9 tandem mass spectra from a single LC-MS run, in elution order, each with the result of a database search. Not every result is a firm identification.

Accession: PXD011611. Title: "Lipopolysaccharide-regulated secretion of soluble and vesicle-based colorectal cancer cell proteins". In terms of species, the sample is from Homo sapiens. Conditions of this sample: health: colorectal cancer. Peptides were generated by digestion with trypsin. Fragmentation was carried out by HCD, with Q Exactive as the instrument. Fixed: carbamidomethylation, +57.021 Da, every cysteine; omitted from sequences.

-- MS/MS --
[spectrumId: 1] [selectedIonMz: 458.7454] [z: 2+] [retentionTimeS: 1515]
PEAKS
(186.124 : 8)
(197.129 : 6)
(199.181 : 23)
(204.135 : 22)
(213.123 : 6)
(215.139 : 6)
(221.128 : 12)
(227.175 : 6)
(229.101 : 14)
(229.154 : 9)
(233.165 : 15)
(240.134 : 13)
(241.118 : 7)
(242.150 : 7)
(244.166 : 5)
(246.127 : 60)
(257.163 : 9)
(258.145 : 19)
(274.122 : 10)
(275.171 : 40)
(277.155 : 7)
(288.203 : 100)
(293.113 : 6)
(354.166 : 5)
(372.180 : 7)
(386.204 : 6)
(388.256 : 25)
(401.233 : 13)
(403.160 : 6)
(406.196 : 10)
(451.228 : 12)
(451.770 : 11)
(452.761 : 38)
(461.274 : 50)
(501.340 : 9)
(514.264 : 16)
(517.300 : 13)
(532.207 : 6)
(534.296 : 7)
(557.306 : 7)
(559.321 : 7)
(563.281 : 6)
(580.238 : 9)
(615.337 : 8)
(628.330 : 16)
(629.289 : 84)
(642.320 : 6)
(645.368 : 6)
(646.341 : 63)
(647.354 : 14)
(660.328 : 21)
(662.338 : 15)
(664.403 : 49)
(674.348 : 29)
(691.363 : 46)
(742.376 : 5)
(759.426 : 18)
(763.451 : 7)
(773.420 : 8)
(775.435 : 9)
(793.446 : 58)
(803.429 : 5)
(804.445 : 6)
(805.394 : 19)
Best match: DRELDLR
Confidence: medium, 80%
Alternative assignments: another sequence or form, very low, 20%
Ion assignments: y(2) at 288.203, b(5) at 629.289, b(4) at 514.264, y(5)-17 at 628.330, y(6)^2 at 401.233, y(3)-17 at 386.204, b(6) at 742.376

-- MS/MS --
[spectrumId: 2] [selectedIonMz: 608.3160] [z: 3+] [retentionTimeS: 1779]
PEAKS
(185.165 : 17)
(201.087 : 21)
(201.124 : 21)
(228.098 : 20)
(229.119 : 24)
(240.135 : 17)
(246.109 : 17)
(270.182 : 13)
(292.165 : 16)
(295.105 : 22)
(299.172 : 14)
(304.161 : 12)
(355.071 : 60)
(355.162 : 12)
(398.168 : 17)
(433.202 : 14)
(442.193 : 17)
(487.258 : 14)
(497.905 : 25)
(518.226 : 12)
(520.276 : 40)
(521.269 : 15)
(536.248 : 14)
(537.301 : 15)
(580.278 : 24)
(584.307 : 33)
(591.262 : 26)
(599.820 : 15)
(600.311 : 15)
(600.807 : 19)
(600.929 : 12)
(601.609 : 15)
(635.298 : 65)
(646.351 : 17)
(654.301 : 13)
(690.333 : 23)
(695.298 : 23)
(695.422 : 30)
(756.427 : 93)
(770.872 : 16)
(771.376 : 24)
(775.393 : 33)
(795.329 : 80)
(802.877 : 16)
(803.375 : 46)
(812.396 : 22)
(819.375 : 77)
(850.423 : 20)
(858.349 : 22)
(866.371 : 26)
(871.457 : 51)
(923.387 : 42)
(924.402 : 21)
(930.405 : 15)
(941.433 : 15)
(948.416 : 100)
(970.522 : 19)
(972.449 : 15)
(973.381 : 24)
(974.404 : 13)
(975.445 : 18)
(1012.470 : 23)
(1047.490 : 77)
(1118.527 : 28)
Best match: unassigned

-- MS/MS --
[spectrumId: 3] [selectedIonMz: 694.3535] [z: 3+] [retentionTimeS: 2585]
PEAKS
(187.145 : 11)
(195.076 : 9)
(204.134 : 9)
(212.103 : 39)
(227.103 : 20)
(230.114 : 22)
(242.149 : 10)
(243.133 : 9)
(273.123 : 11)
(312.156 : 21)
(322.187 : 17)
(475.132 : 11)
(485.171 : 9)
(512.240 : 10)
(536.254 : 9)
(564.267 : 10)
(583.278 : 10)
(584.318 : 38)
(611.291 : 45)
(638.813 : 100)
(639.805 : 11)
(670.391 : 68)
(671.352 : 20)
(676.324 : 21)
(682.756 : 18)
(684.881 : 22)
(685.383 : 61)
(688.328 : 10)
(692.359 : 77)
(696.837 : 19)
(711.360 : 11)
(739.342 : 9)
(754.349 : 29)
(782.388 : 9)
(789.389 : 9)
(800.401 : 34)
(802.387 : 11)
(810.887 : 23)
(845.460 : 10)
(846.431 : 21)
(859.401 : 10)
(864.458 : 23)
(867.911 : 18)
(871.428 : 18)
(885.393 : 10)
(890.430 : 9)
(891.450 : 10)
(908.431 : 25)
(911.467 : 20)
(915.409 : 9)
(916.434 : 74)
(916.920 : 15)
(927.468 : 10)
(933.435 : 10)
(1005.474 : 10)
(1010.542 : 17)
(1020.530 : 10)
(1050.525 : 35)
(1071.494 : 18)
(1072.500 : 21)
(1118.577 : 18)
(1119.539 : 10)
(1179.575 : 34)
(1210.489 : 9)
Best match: [Acetyl]-ACARPLISVYSEKGESSGK
Confidence: medium, 65%
Alternative assignments: another sequence or form, very low, 35%
Ion assignments: y(7) at 692.359, y(9) at 908.431, y(10) M+1 at 1072.500, b(8) at 911.467, y(10) at 1071.494, b(9) at 1010.542, b(6) at 711.360, y(6) at 564.267, y(15)-17^2 at 782.388, y(10)^2 at 536.254, y(9)-18 at 890.430, y(2) at 204.134

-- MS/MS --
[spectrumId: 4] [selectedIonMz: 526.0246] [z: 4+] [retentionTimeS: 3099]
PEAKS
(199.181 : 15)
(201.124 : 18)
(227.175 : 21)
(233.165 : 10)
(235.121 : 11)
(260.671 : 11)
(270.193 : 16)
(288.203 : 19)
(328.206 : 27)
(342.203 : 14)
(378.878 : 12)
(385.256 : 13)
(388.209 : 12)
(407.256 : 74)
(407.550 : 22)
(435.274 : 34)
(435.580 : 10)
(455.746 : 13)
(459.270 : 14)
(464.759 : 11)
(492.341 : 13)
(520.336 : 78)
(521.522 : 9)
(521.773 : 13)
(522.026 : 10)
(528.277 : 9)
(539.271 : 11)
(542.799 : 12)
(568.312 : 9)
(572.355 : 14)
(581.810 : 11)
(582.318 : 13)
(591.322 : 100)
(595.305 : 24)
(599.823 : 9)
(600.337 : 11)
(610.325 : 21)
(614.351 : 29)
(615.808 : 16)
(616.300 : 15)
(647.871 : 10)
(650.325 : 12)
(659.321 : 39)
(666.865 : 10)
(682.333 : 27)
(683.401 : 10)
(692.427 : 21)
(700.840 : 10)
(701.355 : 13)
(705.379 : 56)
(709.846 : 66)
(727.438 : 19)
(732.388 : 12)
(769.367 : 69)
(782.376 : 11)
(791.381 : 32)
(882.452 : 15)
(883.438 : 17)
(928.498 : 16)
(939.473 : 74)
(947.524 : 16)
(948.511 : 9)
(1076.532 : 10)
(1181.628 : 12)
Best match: LRHLYTSGPHGLSSCFLR
Confidence: high, 99%
Ion assignments: b(4) at 520.336, y(8) at 939.473, b(3) at 407.256, y(6) at 769.367, y(13)^2 at 709.846, y(12)^2 at 659.321, y(3) at 435.274, y(14)^2 at 791.381, y(5) at 682.333, y(4) at 595.305, b(11)^2 at 610.325, y(2) at 288.203, int. LS at 201.124, b(2) at 270.193, y(11)^2 at 615.808, b(8) at 928.498, y(7) at 882.452, b(5)^2 at 342.203, parent-17^4 at 521.773, b(8)-18^2 at 455.746, a(4) at 492.341, b(10)^3 at 388.209, y(12)-18^2 at 650.325, int. PH at 235.121, b(4)^2 at 260.671, y(14)-18^2 at 782.376, b(10)^2 at 581.810, b(8)^2 at 464.759, y(9) at 1076.532, b(5) at 683.401, parent-17^4 M+1 at 522.026, y(13)-18^2 at 700.840, b(12)^2 at 666.865, parent-18^4 at 521.522

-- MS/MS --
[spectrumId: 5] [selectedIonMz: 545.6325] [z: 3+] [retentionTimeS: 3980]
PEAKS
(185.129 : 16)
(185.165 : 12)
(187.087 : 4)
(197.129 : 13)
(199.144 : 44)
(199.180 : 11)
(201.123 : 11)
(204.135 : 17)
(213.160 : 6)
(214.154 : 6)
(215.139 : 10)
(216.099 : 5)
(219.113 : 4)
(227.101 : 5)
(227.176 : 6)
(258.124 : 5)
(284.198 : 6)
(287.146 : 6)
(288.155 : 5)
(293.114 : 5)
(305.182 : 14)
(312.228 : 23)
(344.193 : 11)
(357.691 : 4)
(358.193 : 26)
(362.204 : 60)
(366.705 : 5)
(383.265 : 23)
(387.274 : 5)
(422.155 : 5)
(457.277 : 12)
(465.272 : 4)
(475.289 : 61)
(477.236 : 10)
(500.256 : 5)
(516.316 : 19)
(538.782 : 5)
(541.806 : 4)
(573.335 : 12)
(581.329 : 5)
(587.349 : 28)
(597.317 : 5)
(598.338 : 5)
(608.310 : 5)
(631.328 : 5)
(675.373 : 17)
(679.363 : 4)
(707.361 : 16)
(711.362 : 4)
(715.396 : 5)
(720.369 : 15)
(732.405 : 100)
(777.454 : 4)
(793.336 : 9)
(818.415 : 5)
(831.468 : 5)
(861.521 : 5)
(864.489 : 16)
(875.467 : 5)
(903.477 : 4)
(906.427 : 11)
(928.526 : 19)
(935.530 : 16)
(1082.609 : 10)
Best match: no peptide assigned

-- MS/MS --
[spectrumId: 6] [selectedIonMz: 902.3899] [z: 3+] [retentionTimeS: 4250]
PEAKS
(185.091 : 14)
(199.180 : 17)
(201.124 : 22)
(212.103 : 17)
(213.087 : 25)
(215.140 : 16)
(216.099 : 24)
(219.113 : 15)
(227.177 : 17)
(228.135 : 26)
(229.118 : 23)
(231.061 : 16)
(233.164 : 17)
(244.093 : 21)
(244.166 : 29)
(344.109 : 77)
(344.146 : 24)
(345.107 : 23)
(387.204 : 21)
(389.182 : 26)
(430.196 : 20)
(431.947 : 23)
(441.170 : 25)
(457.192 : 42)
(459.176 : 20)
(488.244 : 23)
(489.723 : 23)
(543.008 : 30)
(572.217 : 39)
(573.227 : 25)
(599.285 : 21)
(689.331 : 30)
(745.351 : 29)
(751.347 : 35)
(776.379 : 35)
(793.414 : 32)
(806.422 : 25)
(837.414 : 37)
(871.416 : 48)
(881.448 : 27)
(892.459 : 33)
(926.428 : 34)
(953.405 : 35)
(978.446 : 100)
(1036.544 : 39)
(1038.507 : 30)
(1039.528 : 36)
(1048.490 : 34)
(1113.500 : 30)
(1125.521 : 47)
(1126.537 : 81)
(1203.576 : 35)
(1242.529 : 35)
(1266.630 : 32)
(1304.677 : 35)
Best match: unassigned

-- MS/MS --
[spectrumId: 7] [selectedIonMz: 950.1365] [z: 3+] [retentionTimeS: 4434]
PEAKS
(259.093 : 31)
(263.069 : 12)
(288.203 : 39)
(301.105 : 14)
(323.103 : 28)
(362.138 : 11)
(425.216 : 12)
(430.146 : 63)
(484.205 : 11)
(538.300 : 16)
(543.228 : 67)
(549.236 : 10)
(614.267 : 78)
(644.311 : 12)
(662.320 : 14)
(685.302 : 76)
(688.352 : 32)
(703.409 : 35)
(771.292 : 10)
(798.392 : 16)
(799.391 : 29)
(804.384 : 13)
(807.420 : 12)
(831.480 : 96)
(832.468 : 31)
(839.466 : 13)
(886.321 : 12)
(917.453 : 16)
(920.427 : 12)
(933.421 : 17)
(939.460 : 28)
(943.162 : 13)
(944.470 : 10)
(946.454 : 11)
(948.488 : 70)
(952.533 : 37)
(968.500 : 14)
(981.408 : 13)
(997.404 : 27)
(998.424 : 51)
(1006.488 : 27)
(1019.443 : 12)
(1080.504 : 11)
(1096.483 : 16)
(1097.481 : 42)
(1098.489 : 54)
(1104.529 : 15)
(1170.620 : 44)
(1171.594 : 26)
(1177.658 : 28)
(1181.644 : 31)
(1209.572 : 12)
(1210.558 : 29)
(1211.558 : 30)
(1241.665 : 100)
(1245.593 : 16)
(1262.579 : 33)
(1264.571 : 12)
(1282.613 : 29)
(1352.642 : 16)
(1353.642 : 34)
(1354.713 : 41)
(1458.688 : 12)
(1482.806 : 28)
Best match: no confident match

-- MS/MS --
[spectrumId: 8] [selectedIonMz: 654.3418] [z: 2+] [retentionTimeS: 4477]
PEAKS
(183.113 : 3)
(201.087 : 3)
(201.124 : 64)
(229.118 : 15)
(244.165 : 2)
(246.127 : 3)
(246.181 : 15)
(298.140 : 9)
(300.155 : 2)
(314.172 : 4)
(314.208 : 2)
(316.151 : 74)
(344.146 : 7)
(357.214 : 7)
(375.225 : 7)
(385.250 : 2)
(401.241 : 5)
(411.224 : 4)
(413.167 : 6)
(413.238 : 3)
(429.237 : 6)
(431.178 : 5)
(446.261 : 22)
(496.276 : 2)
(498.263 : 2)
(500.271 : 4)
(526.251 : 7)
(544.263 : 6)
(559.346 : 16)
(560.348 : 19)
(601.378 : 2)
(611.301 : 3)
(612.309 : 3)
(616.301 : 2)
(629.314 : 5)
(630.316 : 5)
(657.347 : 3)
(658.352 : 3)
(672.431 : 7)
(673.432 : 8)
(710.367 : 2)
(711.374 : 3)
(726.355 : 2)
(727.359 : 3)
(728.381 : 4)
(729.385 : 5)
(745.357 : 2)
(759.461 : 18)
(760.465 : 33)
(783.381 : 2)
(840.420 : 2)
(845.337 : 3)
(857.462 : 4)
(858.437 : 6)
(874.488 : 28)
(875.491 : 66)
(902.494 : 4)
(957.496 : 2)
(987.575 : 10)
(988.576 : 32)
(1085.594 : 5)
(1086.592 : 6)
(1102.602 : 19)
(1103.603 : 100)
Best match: no peptide assigned

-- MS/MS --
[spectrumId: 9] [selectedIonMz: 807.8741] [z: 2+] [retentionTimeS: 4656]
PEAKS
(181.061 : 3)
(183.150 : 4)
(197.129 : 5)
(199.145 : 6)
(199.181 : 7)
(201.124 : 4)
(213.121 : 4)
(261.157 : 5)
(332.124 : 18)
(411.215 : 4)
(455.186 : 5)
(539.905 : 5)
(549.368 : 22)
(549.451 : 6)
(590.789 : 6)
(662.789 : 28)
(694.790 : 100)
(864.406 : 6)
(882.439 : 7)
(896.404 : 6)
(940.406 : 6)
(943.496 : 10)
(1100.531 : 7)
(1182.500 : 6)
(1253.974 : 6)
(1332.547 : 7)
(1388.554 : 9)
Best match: unknown